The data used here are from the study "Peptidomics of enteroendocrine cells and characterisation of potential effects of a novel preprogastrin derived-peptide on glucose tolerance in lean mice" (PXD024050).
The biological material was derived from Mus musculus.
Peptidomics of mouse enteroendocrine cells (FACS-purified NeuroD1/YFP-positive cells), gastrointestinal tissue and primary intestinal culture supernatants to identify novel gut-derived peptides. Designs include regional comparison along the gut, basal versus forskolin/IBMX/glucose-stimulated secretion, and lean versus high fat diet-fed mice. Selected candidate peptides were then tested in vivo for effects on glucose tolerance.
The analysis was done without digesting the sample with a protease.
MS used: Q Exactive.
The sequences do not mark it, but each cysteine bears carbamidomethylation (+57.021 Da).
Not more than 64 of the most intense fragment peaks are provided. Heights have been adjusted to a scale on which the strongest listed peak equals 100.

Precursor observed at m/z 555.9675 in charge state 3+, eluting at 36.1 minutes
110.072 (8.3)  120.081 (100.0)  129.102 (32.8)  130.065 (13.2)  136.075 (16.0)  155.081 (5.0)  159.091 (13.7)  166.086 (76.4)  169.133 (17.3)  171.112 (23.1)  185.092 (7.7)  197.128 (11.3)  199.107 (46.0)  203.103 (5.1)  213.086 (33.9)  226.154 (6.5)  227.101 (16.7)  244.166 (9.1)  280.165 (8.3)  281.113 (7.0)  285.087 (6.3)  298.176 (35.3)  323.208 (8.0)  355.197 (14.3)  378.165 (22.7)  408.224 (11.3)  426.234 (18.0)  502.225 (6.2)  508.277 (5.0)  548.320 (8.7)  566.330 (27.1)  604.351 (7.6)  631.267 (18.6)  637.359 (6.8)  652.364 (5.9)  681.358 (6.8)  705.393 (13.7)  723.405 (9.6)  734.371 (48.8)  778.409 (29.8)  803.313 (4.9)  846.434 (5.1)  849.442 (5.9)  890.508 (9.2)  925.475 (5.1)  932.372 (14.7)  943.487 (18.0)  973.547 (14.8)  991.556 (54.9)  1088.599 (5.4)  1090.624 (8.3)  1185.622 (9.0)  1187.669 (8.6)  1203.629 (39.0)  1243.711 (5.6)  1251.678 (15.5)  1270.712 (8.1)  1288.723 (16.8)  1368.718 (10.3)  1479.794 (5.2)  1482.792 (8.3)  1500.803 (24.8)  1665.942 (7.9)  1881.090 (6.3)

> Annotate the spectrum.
{"166.086": "y1+", "281.113": "y2+", "378.165": "y3+", "846.434": "y8+", "943.487": "y9+", "1368.718": "y13+", "199.107": "b2+", "298.176": "b3+", "652.364": "b6+", "723.405": "b7+", "1187.669": "b12+", "1288.723": "b13+", "1500.803": "b15+", "925.475": "y9-H2O+", "280.165": "b3-H2O+", "705.393": "b7-H2O+", "1270.712": "b13-H2O+", "1482.792": "b15-H2O+", "171.112": "a2+", "169.133": "int. PV-CO", "185.092": "int. PD-CO", "197.128": "int. PV", "213.086": "int. PD", "226.154": "int. PK", "227.101": "int. PE", "323.208": "int. PPK", "355.197": "int. PEK", "426.234": "int. PEKA", "566.330": "int. PPKAAT", "120.081": "imm F"}

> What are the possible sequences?
1. TPVPEKAPPKAATPDF (very high, 99%)